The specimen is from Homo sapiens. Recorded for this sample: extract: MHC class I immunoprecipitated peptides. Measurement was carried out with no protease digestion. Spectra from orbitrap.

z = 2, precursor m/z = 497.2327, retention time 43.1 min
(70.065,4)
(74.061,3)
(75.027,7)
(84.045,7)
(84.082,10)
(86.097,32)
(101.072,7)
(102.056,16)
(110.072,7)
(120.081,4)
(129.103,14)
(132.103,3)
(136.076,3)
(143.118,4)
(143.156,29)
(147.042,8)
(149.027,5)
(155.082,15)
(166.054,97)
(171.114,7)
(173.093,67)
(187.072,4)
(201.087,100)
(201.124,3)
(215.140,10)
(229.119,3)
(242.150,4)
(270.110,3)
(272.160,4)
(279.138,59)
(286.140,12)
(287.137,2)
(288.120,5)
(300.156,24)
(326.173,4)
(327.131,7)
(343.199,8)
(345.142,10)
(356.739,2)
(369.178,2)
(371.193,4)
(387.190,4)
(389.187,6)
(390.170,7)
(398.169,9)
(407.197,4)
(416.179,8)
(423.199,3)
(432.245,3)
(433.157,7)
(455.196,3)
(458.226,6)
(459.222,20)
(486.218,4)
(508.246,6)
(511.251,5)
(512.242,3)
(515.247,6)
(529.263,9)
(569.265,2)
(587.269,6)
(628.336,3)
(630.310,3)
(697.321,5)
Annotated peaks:
* 166.05 = y1 +M(+15.99)
* 279.14 = y2 +L
* 407.20 = y3 +Q
* 508.25 = y4 +T
* 201.09 = b2 +AE
* 300.16 = b3 +V
* 371.19 = b4 +A
* 486.22 = b5 +D
* 587.27 = b6 +T
* 215.14 = y2-CH4SO
* 389.19 = y3-H2O
* 390.17 = y3-NH3
* 630.31 = y6-CH4SO
* 697.32 = b7-H2O
* 173.09 = a2
* 272.16 = a3
* 343.20 = a4
* 458.23 = a5
* 143.12 = internal-VA-CO
* 171.11 = internal-VA
* 187.07 = internal-AD
* 201.12 = internal-EV-CO
* 229.12 = internal-EV
* 242.15 = internal-QL
* 270.11 = internal-ADT-H2O
* 286.14 = internal-VAD
* 288.12 = internal-ADT
* 327.13 = internal-DTQ-H2O
* 345.14 = internal-DTQ
* 387.19 = internal-VADT
* 416.18 = internal-ADTQ
* 74.06 = Imm-T
* 84.05 = Imm-E-H2O
* 86.10 = Imm-L/I
* 101.07 = Imm-Q
* 102.06 = Imm-E
First choice: AEVADTQLM(+15.99)
Match probability: 98%
Calculated monoisotopic mass: 992.4485 Da; Precursor mass error: +2.4 ppm; Intensity explained: 74%; Bond coverage: 7 of 8; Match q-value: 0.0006; Protein's organism: Homo sapiens; Measured neutral mass: 992.451 Da